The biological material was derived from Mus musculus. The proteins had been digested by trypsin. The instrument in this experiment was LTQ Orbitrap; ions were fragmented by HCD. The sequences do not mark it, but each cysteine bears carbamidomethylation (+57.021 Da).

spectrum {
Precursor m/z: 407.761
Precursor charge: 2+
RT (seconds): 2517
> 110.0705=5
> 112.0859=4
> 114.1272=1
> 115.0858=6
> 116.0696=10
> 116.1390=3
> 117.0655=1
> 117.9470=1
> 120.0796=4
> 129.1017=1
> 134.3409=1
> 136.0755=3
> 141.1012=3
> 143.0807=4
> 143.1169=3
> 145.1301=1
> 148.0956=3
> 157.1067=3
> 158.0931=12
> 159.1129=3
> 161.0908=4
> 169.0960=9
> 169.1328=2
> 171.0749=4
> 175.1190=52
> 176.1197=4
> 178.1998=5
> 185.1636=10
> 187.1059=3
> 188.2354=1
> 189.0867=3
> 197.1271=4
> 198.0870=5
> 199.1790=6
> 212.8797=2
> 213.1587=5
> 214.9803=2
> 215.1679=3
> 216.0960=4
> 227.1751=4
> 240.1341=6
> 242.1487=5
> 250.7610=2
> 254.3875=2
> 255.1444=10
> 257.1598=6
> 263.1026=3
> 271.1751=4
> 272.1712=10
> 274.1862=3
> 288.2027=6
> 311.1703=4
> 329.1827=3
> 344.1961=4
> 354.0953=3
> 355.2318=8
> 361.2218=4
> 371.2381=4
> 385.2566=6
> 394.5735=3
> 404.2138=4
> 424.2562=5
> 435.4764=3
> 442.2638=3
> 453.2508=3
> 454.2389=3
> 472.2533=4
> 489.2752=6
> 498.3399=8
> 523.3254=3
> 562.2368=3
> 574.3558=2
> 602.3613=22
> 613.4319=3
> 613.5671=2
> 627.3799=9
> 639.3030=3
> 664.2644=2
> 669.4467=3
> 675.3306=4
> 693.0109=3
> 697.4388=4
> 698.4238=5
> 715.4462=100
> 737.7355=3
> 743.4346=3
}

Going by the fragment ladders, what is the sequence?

Precursor neutral mass is 813.507 Da (m/z 407.761, charge state 2+).

y ions: C-terminus first, starting mass water plus a proton (19.018):
y1 175.1190: +156.1012 = R
y2 274.1862: +99.0672 = V
y3 361.2218: +87.0356 = S
y4 489.2752: +128.0534 = Q
y5 602.3613: +113.0861 = L/I
y6 715.4462: +113.0849 = L/I
What is left from the last y ion to MH+: 99.07 = possibly V

These singly charged ions give only part of the sequence: {99.07}LLQSVR. Leu and Ile weigh the same, so both are written L.

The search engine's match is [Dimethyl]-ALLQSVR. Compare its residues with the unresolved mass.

- [Dimethyl]-A: calculated 99.068, observed 99.07
Whole peptide: calculated 813.507 Da, measured 813.507.

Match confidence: strong
Fragment annotation:
- 112.0859: imm(R-NH3)
- 157.1067: y1-H2O
- 158.0931: y1-NH3
- 159.1129: internal SV-CO
- 169.0960: internal SV-H2O
- 175.1190: y1
- 185.1636: a2
- 187.1059: internal SV
- 198.0870: internal QS-H2O
- 199.1790: internal LL-CO
- 213.1587: b2
- 216.0960: internal QS
- 227.1751: internal LL
- 242.1487: internal LQ
- 257.1598: y2-NH3
- 274.1862: y2
- 311.1703: internal LQS-H2O
- 329.1827: internal LQS
- 344.1961: y3-NH3
- 355.2318: internal LLQ
- 361.2218: y3
- 442.2638: internal LLQS
- 472.2533: y4-NH3
- 489.2752: y4
- 523.3254: b5-H2O
- 602.3613: y5
- 697.4388: y6-H2O
- 698.4238: y6-NH3
- 715.4462: y6